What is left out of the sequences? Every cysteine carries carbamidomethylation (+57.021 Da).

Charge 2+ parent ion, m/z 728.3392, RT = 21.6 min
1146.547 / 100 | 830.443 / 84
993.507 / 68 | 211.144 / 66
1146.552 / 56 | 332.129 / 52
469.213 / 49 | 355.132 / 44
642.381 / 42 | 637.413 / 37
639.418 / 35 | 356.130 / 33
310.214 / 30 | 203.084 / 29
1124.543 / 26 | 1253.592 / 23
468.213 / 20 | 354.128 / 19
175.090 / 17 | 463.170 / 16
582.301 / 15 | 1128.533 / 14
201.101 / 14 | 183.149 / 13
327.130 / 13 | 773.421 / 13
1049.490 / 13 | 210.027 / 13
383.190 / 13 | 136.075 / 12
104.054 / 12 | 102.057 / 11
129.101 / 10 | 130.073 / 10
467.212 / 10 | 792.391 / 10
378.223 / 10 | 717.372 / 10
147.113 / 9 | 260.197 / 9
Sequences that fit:
1) MAEMYGMPVDAIK [99%]
Chemical formula: C63H102N14O19S3; Calculated mass: 1454.6608 Da; Share of listed intensity explained: 40%; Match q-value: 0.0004; Source protein: Trigger factor (tig, Q6HD53); Organism: Bacillus thuringiensis; Neutral mass: 1454.664 Da
Fragment ions: 104.054: M immonium, 129.101: y1-H2O, 136.075: Y immonium, 147.113: y1, 175.090: a2, 203.084: b2, 260.197: y2, 332.129: b3, 383.190: int(PVDA), 463.170: b4, 642.381: y6, 773.421: y7, 830.443: y8, 993.507: y9, 1124.543: y10, 1253.592: y11

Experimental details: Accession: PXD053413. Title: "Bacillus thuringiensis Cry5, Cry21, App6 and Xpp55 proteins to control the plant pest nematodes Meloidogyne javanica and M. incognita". Organism(s): Bacillus thuringiensis. Protein (10 µg) reduced with DTT, alkylated with iodoacetamide, trypsin digested; nanoLC on C18 (7–40% acetonitrile, 20 min) with data-dependent acquisition on a TripleTOF 6600plus. Cleavage enzyme: trypsin. Acquisition was done on TripleTOF 6600.